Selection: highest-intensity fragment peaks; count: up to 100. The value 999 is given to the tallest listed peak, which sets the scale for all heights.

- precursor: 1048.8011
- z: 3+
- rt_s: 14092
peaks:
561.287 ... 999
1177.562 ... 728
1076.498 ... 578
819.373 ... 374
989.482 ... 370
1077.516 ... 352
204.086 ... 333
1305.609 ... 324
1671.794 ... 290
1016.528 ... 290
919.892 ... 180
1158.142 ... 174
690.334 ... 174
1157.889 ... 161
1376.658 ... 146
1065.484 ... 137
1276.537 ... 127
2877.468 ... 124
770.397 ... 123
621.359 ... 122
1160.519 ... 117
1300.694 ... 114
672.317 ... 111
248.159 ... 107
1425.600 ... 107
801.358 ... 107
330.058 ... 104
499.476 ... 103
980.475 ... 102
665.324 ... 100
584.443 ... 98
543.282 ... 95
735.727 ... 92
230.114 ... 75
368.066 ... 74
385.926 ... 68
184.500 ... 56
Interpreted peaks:
- 248.159: y2
- 561.287: y5
- 690.334: y6
- 819.373: y7
- 989.482: y9
- 1076.498: y10
- 1177.562: y11
- 1305.609: y12
- 1376.658: y13
- 1065.484: b9
- 1425.600: b12
- 919.892: b16(2+)
- 543.282: y5-H2O
- 672.317: y6-H2O
- 801.358: y7-H2O
- 1160.519: y11-NH3
- 230.114: int QT
Possible identities: {"EDSEFTKVEMDNLDNAQTSGIEEPSETK picked at isotope +1": "85%"}
Modified residues: none
Elemental formula: C129H203N33O56S
Intensity explained: 61%
Cleavages seen: 11 of 27
Order not shown by the fragments: E1-E9, M10-N12, L13-N15, G20-I21, P24-E26, T27-K28

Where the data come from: Species sampled: Homo sapiens. The sample: material: cell lysate tryptic digest; method: 1D RP UHPLC-MS/MS, 600 min gradient. The protease used was trypsin. The fragments were produced by HCD.